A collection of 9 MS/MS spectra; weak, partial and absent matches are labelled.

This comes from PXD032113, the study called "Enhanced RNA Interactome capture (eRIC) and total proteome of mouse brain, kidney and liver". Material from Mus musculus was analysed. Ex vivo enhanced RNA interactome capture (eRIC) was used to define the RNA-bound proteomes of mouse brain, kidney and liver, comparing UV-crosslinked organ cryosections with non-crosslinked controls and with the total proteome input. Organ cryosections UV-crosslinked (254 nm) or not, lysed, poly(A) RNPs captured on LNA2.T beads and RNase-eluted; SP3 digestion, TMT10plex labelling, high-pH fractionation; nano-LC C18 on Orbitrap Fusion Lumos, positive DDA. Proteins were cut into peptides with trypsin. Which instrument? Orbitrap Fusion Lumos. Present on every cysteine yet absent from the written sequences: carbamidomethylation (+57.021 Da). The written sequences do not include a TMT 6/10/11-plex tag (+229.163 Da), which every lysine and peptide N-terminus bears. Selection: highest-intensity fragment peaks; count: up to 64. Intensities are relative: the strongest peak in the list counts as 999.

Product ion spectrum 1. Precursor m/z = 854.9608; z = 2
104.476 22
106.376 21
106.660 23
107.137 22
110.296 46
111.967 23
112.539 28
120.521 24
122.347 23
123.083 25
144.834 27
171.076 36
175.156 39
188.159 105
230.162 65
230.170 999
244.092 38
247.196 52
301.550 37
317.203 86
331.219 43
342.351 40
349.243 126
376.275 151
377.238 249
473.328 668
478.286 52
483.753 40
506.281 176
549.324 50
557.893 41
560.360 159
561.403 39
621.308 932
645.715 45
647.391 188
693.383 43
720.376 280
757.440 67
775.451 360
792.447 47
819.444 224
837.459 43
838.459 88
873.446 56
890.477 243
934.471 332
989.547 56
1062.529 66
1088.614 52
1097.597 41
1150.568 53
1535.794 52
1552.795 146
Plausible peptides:
  FEDVVN(deam)QSSPK (confidence 0.99)
Chemical formula: C70[13C]8H123N15[15N]2O25
Intensity explained: 78%
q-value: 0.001
Marked peaks:
- 376.275: y1
- 473.328: y2
- 560.360: y3
- 647.391: y4
- 775.451: y5
- 890.477: y6
- 989.547: y7
- 1088.614: y8
- 377.238: b1
- 506.281: b2
- 621.308: b3
- 720.376: b4
- 819.444: b5
- 934.471: b6
- 1062.529: b7
- 757.440: y5-H2O
- 873.446: y6-NH3
- 349.243: a1
- 478.286: a2
- 244.092: N(deam)Q internal
- 230.170: intact tag

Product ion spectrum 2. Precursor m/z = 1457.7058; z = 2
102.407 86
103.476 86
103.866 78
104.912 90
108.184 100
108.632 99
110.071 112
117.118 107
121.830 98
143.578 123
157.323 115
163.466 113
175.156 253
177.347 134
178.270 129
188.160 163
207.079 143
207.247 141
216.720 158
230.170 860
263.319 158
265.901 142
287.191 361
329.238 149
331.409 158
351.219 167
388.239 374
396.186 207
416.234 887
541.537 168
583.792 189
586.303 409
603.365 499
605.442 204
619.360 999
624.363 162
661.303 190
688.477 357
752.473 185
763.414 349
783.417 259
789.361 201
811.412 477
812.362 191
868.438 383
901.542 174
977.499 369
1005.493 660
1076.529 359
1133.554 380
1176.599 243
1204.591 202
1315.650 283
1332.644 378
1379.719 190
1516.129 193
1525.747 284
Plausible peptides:
  GEP(ox)GPQGHAGAQGPP(ox)GP(ox)P(ox)GNNGSP(ox)GGK (confidence 0.60)
  GEP(ox)GPQGHAGAQGP(ox)P(ox)GPP(ox)GNNGSP(ox)GGK (confidence 0.10)
Positional isomers that this scan does not fully resolve.
Marked peaks (best match):
- 603.365: y4
- 1315.650: y12
- 1525.747: y14
- 287.191: b1
- 416.234: b2
- 586.303: b4
- 811.412: b6
- 868.438: b7
- 1005.493: b8
- 1076.529: b9
- 1133.554: b10
- 1204.591: b11
- 1332.644: b12
- 388.239: a2
- 783.417: a6
- 977.499: a8
- 1176.599: a11
- 396.186: P(ox)GPQ internal
- 110.071: immonium H
- 230.170: intact tag

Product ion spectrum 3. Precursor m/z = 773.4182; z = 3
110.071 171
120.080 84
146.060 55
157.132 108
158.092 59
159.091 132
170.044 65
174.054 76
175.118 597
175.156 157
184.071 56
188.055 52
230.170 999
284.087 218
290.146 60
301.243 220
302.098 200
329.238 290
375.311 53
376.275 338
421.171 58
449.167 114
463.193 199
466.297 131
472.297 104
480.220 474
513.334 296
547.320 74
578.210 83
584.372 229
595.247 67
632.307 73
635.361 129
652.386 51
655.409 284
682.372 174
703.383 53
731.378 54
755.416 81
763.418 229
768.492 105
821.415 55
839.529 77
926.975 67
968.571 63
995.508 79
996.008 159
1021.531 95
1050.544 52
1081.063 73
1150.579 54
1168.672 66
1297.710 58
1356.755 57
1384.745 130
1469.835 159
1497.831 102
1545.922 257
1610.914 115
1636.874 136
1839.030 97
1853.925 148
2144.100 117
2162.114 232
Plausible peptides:
  VHTDKEESLLLDW(kyn)DR (confidence 0.90)
Chemical formula: C96[13C]8H166N24[15N]2O33
Intensity explained: 54%
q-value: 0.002
Marked peaks:
- 175.118: y1
- 290.146: y2
- 480.220: y3
- 595.247: y4
- 821.415: y6
- 1021.531: y8
- 1150.579: y9
- 1636.874: y11
- 926.975: y13++
- 995.508: y14++
- 329.238: b1
- 466.297: b2
- 682.372: b4
- 1168.672: b6
- 1297.710: b7
- 1384.745: b8
- 1497.831: b9
- 1610.914: b10
- 1839.030: b12
- 158.092: y1-NH3
- 463.193: y3-NH3
- 301.243: a1
- 1356.755: a8
- 1469.835: a9
- 703.383: TDKE internal
- 731.378: DKEE internal
- 110.071: immonium H
- 159.091: immonium W
- 230.170: intact tag
- 996.008: y14++ iso1

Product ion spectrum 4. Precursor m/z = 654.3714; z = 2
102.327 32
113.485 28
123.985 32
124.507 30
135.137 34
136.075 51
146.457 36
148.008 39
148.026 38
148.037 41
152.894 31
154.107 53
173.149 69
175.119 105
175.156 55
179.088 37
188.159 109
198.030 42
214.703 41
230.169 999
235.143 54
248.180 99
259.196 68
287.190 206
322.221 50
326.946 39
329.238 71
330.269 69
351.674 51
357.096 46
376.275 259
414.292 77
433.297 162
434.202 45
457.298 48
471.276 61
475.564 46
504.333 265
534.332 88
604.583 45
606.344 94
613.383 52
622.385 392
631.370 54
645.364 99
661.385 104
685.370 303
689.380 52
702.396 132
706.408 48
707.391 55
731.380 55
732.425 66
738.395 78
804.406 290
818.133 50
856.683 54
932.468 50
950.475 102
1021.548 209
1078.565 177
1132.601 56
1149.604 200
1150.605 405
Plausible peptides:
  GPSVDW(kyn)GK (confidence 0.90)
Chemical formula: C53[13C]8H96N12[15N]2O17
Intensity explained: 37%
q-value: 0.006
Marked peaks:
- 376.275: y1
- 433.297: y2
- 738.395: y4
- 1021.548: y7
- 287.190: b1
- 471.276: b3
- 685.370: b5
- 932.468: b7
- 606.344: y3-NH3
- 259.196: a1
- 645.364: p-H2O++
- 230.169: intact tag

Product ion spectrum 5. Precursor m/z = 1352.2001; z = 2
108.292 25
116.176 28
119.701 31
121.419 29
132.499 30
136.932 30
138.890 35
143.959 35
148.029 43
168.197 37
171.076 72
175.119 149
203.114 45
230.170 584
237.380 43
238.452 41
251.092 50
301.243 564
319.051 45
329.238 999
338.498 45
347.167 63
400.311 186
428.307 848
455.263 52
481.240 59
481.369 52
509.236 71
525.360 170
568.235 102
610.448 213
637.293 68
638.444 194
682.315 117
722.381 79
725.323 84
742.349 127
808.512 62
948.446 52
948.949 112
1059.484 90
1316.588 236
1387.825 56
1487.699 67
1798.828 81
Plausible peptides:
  VVPLP(ox)GPP(ox)GAAGLP(ox)GSP(ox)GFP(ox)GPQGDR (confidence 0.35)
Marked peaks:
- 175.119: y1
- 347.167: y3
- 742.349: y7
- 1059.484: y10
- 1316.588: y13
- 1798.828: y19
- 948.446: y20++
- 329.238: b1
- 428.307: b2
- 525.360: b3
- 638.444: b4
- 808.512: b6
- 1387.825: b13
- 725.323: y7-NH3
- 301.243: a1
- 400.311: a2
- 610.448: a4
- 171.076: P(ox)G internal
- 509.236: P(ox)GPP(ox)GA internal
- 568.235: P(ox)GPQGD internal
- 230.170: intact tag
- 948.949: y20++ iso1

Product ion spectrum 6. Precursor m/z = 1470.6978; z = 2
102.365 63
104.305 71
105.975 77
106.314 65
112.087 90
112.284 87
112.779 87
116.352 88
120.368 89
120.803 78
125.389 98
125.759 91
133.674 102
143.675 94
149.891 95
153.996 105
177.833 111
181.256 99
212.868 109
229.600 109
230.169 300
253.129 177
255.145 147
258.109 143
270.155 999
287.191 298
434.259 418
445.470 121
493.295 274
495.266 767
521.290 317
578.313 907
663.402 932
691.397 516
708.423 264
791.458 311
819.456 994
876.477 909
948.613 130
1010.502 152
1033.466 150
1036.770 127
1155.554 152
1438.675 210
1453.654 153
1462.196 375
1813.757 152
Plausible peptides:
  GFSGLQGP(ox)P(ox)GSP(ox)GSP(ox)GEQGPSGASGPAGPR (confidence 0.25)
  GFSGLQGPP(ox)GSP(ox)GSP(ox)GEQGPSGASGP(ox)AGPR (confidence 0.05)
  GFSGLQGPP(ox)GSP(ox)GSP(ox)GEQGP(ox)SGASGPAGPR (confidence 0.05)
Positional isomers that this scan does not fully resolve.
Marked peaks (best match):
- 1010.502: y12
- 287.191: b1
- 434.259: b2
- 521.290: b3
- 578.313: b4
- 691.397: b5
- 819.456: b6
- 876.477: b7
- 255.145: y2-NH3
- 493.295: a3
- 663.402: a5
- 791.458: a6
- 1462.196: p-NH3++
- 258.109: EQ internal
- 112.087: immonium R-NH3
- 230.169: intact tag

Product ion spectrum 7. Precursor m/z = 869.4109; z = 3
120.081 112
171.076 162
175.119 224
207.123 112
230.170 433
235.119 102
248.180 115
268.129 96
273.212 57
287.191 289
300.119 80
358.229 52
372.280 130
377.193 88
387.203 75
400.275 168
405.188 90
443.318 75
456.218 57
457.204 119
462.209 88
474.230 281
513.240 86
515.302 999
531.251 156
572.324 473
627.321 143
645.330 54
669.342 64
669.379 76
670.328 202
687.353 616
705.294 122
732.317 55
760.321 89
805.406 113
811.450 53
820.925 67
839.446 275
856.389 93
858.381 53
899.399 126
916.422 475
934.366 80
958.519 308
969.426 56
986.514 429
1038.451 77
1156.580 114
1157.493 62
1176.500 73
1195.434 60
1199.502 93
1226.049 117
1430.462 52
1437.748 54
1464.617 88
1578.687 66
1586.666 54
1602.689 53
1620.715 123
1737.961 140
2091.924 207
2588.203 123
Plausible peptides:
  GLDGPP(ox)GFP(ox)GPHGQDGGDGRP(ox)GER (confidence 0.70)
Marked peaks:
- 175.119: y1
- 474.230: y4
- 687.353: y6
- 916.422: y9
- 1620.715: y16
- 969.426: y19++
- 2091.924: y21
- 287.191: b1
- 400.275: b2
- 515.302: b3
- 572.324: b4
- 669.379: b5
- 839.446: b7
- 986.514: b8
- 1156.580: b10
- 456.218: y4-H2O
- 457.204: y4-NH3
- 669.342: y6-H2O
- 670.328: y6-NH3
- 899.399: y9-NH3
- 1199.502: y12-NH3
- 1602.689: y16-H2O
- 372.280: a2
- 811.450: a7
- 958.519: a8
- 171.076: P(ox)G internal
- 207.123: PH-CO internal
- 235.119: PH internal
- 268.129: GPP(ox) internal
- 300.119: P(ox)GE internal
- 405.188: P(ox)GPH internal
- 462.209: P(ox)GPHG internal
- 120.081: immonium F
- 230.170: intact tag

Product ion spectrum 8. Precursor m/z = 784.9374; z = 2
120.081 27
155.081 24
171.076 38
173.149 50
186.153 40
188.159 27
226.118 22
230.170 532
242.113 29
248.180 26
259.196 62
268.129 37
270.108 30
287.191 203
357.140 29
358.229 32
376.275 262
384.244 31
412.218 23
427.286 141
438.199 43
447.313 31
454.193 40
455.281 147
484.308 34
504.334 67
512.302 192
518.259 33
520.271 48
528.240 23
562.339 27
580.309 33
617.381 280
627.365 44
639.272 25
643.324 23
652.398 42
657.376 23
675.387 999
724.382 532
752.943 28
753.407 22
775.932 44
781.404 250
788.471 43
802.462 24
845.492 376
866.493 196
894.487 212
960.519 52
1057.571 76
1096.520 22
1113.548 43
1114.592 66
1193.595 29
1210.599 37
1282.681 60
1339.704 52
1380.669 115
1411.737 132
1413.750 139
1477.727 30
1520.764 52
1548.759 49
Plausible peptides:
  GAPGFPGPPGEK (confidence 0.90)
Chemical formula: C67[13C]8H115N15[15N]2O19
Intensity explained: 27%
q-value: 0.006
Marked peaks:
- 376.275: y1
- 562.339: y3
- 287.191: b1
- 358.229: b2
- 455.281: b3
- 512.302: b4
- 259.196: a1
- 427.286: a3
- 484.308: a4
- 775.932: p-H2O++
- 226.118: APG internal
- 120.081: immonium F
- 230.170: intact tag

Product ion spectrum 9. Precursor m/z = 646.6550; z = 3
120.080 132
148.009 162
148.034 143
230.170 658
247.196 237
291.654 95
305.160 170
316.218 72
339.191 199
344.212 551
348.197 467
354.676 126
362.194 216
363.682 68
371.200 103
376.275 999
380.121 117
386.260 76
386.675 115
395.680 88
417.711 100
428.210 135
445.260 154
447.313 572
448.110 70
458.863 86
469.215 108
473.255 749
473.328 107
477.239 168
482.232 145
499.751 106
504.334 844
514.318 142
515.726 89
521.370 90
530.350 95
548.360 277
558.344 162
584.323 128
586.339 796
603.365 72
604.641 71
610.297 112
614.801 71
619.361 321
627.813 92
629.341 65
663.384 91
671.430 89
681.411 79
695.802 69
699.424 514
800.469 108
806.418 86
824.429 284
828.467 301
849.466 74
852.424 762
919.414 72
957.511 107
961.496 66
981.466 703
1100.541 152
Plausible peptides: unknown